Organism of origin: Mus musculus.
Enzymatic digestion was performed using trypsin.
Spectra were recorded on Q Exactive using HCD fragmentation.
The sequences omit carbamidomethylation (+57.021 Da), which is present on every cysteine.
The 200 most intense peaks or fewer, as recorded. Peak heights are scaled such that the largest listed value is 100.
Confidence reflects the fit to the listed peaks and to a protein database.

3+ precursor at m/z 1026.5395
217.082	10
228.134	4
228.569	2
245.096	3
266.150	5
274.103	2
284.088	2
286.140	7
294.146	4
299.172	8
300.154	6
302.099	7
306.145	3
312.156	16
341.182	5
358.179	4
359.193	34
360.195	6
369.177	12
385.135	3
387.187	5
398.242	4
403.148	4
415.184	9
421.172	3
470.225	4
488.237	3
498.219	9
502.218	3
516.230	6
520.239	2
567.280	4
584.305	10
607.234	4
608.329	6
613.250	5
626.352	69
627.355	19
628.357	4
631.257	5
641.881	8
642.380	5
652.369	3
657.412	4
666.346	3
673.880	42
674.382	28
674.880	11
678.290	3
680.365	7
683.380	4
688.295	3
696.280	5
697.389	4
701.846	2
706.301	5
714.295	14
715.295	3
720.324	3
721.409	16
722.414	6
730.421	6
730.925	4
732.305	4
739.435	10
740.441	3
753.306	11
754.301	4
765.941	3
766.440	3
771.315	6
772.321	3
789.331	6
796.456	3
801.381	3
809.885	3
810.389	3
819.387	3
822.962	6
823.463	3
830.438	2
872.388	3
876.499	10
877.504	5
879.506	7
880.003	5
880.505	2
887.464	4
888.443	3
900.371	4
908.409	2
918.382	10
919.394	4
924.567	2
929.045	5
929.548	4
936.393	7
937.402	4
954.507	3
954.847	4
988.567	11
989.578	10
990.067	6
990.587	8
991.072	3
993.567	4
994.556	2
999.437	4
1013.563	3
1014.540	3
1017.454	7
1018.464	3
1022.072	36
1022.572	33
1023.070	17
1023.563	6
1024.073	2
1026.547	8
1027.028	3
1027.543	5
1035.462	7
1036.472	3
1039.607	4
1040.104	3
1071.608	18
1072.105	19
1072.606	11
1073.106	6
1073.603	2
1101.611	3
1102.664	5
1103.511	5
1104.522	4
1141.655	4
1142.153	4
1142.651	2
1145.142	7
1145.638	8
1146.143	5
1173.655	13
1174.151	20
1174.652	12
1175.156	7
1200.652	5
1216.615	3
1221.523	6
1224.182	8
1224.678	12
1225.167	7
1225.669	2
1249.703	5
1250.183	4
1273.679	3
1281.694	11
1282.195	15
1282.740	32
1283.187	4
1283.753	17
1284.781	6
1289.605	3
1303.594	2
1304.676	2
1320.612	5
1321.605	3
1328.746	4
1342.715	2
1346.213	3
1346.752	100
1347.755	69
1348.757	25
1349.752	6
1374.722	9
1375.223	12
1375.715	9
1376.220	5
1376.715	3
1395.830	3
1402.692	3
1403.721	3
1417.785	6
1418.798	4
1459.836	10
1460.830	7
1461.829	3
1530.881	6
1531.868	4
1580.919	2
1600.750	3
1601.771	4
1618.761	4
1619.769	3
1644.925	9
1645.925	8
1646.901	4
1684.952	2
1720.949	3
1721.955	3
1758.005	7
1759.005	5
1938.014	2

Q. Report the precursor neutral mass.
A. M = (m/z − 1.00728) × 3 = 3076.597 Da.

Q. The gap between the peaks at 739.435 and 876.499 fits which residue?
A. The observed gap, 137.064, agrees with the residue mass of histidine (H), 137.059.

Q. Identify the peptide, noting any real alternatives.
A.
1. ESLGEDTGFVGEVLNAIPM(ox)LLHIPGLPDK	0.99

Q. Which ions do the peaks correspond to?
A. 217.08 b2, 228.13 int LN, 245.10 int PM(ox), 274.10 int DTG, 284.09 int GED-H2O, 286.14 int VGE, 299.17 int LNA, 300.15 int LGE, 302.10 int GED, 306.15 int TGF, 312.16 b3-H2O, 341.18 y3-H2O, 358.18 int IPM(ox), 359.19 y3, 360.20 y3 isotope, 369.18 b4-H2O, 387.19 b4, 398.24 int VLNA, 403.15 int GEDT, 415.18 int LGED, 421.17 int DTGF, 488.24 a5, 498.22 b5-H2O, 516.23 b5, 613.25 b6-H2O, 626.35 y6, 627.36 y6 isotope, 628.36 y6 2nd isotope, 631.26 b6, 641.88 y12-CH4SO++, 642.38 y12-CH4SO++ isotope, 673.88 y12++, 674.38 y12++ isotope, 674.88 y12++ 2nd isotope, 714.30 b7-H2O, 715.30 b7-H2O isotope, 721.41 y13-H2O++, 730.42 y13++, 730.93 y13++ isotope, 732.31 b7, 739.44 y7, 740.44 y7 isotope, 765.94 y14++, 766.44 y14++ isotope, 771.32 b8-H2O, 772.32 b8-H2O isotope, 789.33 b8, 822.96 y15++, 823.46 y15++ isotope, 876.50 y8, 877.50 y8 isotope, 879.51 y16++, 880.00 y16++ isotope, 880.51 y16++ 2nd isotope, 918.38 b9-H2O, 929.05 y17++, 929.55 y17++ isotope, 936.39 b9, 937.40 b9 isotope, 954.51 y27+++, 954.85 y27+++ isotope, 990.07 y19-CH4SO++, 993.57 y18++, 1013.56 y19-NH3++, 1017.45 b10-H2O, 1018.46 b10-H2O isotope, 1022.07 y19++, 1022.57 y19++ isotope, 1023.07 y19++ 2nd isotope, 1035.46 b10, 1036.47 b10 isotope, 1039.61 y20-CH4SO++, 1040.10 y20-CH4SO++ isotope, 1071.61 y20++, 1072.11 y20++ isotope, 1072.61 y20++ 2nd isotope, 1073.11 y20++ 3rd isotope, 1102.66 y10, 1141.66 y22-CH4SO++, 1142.15 y22-CH4SO++ isotope, 1142.65 y22-CH4SO++ 2nd isotope, 1145.14 y21++, 1145.64 y21++ isotope, 1146.14 y21++ 2nd isotope, 1173.66 y22++, 1174.15 y22++ isotope, 1174.65 y22++ 2nd isotope, 1175.16 y22++ 3rd isotope, 1221.52 b12, 1224.18 y23++, 1224.68 y23++ isotope, 1249.70 y11, 1281.69 y24++, 1282.20 y24++ isotope, 1320.61 b13, 1321.61 b13 isotope, 1328.75 y12-H2O, 1342.72 y26-CH4SO++, 1346.21 y25++, 1346.75 y12, 1347.76 y12 isotope, 1348.76 y12 2nd isotope, 1349.75 y12 3rd isotope, 1374.72 y26++, 1375.22 y26++ isotope, 1375.72 y26++ 2nd isotope, 1376.22 y26++ 3rd isotope, 1459.84 y13, 1460.83 y13 isotope, 1461.83 y13 2nd isotope, 1530.88 y14, 1580.92 y15-CH4SO, 1600.75 b16-H2O, 1618.76 b16, 1619.77 b16 isotope, 1644.93 y15, 1645.93 y15 isotope, 1758.01 y16, 1759.01 y16 isotope